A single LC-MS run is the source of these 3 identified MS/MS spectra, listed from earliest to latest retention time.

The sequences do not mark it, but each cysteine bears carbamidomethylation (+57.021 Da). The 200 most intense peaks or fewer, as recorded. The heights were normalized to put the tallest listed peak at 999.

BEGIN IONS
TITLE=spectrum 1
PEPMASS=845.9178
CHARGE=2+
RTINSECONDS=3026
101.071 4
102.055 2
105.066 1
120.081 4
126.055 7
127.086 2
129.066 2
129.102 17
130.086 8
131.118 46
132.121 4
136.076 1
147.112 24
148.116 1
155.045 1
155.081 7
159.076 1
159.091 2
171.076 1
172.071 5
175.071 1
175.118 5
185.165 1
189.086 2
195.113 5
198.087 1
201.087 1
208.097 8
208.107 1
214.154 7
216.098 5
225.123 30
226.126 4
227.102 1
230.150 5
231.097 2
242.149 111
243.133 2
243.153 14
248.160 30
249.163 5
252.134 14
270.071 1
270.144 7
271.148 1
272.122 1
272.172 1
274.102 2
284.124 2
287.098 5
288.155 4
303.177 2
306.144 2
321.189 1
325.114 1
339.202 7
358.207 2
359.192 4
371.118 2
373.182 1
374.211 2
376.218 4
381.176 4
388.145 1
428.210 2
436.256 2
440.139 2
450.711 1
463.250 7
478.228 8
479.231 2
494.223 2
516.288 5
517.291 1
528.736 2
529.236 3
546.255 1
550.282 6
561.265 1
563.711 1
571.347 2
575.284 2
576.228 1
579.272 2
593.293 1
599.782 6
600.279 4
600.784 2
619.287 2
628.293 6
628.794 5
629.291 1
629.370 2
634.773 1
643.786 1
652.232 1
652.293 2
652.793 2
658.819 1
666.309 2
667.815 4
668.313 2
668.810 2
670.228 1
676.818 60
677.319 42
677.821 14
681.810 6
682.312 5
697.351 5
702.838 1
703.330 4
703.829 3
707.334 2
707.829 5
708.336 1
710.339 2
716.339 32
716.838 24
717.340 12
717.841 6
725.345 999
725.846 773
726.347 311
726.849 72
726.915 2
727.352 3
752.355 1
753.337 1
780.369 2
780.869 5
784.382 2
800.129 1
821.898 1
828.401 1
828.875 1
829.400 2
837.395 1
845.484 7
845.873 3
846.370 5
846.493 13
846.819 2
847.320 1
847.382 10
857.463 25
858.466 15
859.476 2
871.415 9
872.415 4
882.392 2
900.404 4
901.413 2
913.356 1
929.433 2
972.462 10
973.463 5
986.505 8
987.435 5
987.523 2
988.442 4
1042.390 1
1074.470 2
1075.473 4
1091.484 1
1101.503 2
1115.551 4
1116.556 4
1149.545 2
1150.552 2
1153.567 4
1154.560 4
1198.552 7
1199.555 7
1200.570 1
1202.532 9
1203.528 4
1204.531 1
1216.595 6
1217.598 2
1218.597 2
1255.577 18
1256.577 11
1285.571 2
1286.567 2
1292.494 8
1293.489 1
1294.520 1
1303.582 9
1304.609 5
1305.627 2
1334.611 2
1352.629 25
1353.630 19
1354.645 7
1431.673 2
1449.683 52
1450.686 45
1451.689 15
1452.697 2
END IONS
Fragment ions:
y1 147.112
y2 248.160
y3 376.218
y4 463.250
y5 550.282
y6 697.351
y7 784.382
y8 871.415
y9 972.462
y10 1101.503
y11 1198.552
y11^2+ 599.782
y12 1255.577
y12^2+ 628.293
y13 1352.629
y13^2+ 676.818
y14 1449.683
y14^2+ 725.345
b2 242.149
b3 339.202
b4 436.256
y1-H2O 129.102
y1-NH3 130.086
y2-H2O 230.150
y3-H2O 358.207
y3-NH3 359.192
y12-H2O^2+ 619.287
y13-H2O 1334.611
y13-H2O^2+ 667.815
y14-H2O 1431.673
y14-H2O^2+ 716.339
y15-H2O^2+ 780.369
b2-NH3 225.123
b3-H2O 321.189
a2 214.154
prec-NH3^2+ 837.395
internal PG-CO 127.086
internal PG 155.081
internal TS-H2O 171.076
internal SS 175.071
internal TS 189.086
internal PP 195.113
internal SQ-H2O 198.087
internal SQ 216.098
internal PE 227.102
internal ET 231.097
internal PPG 252.134
internal GPE 284.124
internal PGPE 381.176
internal PPGPE 478.228
internal PPGPET 579.272
imm. Q 101.071
imm. E 102.055
imm. F 120.081
y1 M+1 148.116
b2-NH3 M+1 226.126
b2 M+1 243.153
y2 M+1 249.163
internal PPGPE M+1 479.231
y11^2+ M+1 600.279
y11^2+ M+2 600.784
y12^2+ M+1 628.794
y12^2+ M+2 629.291
y13-H2O^2+ M+1 668.313
y13-H2O^2+ M+2 668.810
y13^2+ M+1 677.319
y13^2+ M+2 677.821
y14-H2O^2+ M+1 716.838
y14-H2O^2+ M+2 717.340
y14-H2O^2+ M+3 717.841
y14^2+ M+1 725.846
y14^2+ M+2 726.347
y14^2+ M+3 726.849
y8 M+1 872.415
y9 M+1 973.463
y11 M+1 1199.555
y12 M+1 1256.577
y13 M+1 1353.630
y13 M+2 1354.645
y14 M+1 1450.686
y14 M+2 1451.689
y14 M+3 1452.697
Call: LQPPGPETSSFSSQTK [good, 90%]
Mods: none
Calculated monoisotopic mass: 1689.8210 Da
Matched intensity: 88%

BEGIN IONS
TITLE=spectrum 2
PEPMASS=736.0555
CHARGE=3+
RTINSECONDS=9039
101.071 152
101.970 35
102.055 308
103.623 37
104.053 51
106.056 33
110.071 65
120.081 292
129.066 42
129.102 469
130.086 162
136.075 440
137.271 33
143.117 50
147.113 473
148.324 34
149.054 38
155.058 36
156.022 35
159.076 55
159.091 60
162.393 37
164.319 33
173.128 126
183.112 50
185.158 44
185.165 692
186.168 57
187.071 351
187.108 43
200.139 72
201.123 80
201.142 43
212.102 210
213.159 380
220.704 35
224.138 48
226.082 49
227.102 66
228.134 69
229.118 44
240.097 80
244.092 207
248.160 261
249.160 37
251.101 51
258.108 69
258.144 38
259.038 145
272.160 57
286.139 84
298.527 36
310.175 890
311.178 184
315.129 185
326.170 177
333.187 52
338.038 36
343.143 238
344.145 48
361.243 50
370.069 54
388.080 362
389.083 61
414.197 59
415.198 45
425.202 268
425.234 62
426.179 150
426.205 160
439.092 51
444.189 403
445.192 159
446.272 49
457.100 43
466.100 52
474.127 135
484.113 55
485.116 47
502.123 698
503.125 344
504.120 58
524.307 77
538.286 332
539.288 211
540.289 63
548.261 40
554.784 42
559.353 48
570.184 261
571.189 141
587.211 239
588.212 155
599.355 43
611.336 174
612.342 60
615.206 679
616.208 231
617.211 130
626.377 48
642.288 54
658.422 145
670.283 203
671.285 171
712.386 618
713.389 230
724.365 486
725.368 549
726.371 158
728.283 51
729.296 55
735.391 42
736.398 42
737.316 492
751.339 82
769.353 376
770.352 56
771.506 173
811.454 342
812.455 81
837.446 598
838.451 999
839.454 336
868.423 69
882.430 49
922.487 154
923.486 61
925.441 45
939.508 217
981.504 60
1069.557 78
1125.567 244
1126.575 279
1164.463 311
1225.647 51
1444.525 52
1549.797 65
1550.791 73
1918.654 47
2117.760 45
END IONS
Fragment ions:
y1 147.113
y2 248.160
y3 361.243
y4 524.307
y5 611.336
y6 712.386
y7 811.454
y8 939.508
y10 1125.567
y14 1549.797
b2 213.159
b8 882.430
b9 981.504
y1-H2O 129.102
y1-NH3 130.086
y8-NH3 922.487
y10-NH3^2+ 554.784
a2 185.165
internal VGE 286.139
internal GEQ 315.129
internal PEV 326.170
internal PNM 343.143
internal VGEQ 414.197
internal PNMT 444.189
internal PNMTPE 670.283
imm. Q 101.071
imm. E 102.055
imm. M 104.053
imm. Y 136.075
a2 M+1 186.168
internal PNM M+1 344.145
internal PNMT M+1 445.192
y5 M+1 612.342
internal PNMTPE M+1 671.285
y6 M+1 713.389
y7 M+1 812.455
y8-NH3 M+1 923.486
y10 M+1 1126.575
y14 M+1 1550.791
Call: LVPNMTPEVVGEQVTSYLTK isolated at M+1 [good, 90%]
Mods: none
Calculated monoisotopic mass: 2204.1399 Da
Matched intensity: 35%

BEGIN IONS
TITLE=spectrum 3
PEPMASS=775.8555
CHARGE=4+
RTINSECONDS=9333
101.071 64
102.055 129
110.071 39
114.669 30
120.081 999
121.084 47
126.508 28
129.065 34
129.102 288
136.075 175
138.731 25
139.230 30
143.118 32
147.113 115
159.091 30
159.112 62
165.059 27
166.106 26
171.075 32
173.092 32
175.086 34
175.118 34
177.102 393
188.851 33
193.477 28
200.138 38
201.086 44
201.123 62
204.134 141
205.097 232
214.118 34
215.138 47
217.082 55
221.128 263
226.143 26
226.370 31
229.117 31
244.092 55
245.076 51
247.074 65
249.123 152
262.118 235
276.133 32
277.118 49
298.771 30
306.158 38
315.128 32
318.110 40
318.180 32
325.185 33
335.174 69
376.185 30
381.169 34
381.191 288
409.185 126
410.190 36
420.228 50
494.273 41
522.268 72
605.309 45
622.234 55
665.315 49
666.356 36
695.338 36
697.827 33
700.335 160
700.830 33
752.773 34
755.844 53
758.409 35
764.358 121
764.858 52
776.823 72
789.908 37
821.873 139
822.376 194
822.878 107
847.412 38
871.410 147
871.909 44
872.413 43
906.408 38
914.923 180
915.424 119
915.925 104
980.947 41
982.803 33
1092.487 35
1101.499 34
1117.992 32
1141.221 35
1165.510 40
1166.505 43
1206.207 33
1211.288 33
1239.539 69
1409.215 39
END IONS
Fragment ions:
y1 147.113
y2 204.134
y3 335.174
y7 847.412
y13^2+ 764.358
y14^2+ 821.873
y15^2+ 871.410
y16^2+ 914.923
y20^2+ 1165.510
b2 205.097
b3 262.118
b4 409.185
b5 522.268
y1-H2O 129.102
y13-NH3^2+ 755.844
y16-NH3^2+ 906.408
b6-H2O 605.309
b20-H2O^2+ 1117.992
a2 177.102
a4 381.191
a5 494.273
internal DI-CO 201.123
internal VN 214.118
internal IT 215.138
internal ED-CO 217.082
internal TF-CO 221.128
internal DI 229.117
internal DQ 244.092
internal ED 245.076
internal TF 249.123
internal FE 277.118
internal DQA 315.128
internal GFI 318.180
imm. Q 101.071
imm. E 102.055
imm. H 110.071
imm. F 120.081
imm. F M+1 121.084
b4 M+1 410.190
y13^2+ M+1 764.858
y14^2+ M+1 822.376
y14^2+ M+2 822.878
y15^2+ M+1 871.909
y15^2+ M+2 872.413
y16^2+ M+1 915.424
y16^2+ M+2 915.925
Call: GFGFITFEDEQSVDQAVNMHFHDIMGK isolated at M+1 [good, 90%]
Mods: none
Calculated monoisotopic mass: 3098.3902 Da
Matched intensity: 72%

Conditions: The sample was prepared from Homo sapiens. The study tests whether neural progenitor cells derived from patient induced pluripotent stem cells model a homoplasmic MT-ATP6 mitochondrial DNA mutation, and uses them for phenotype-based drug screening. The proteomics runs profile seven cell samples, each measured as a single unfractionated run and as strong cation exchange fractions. The sample: method: strong cation exchange fractionation; extract: strong cation exchange peptide fraction; fraction: SCX fraction 3. Digested with trypsin. The fragments were produced by HCD.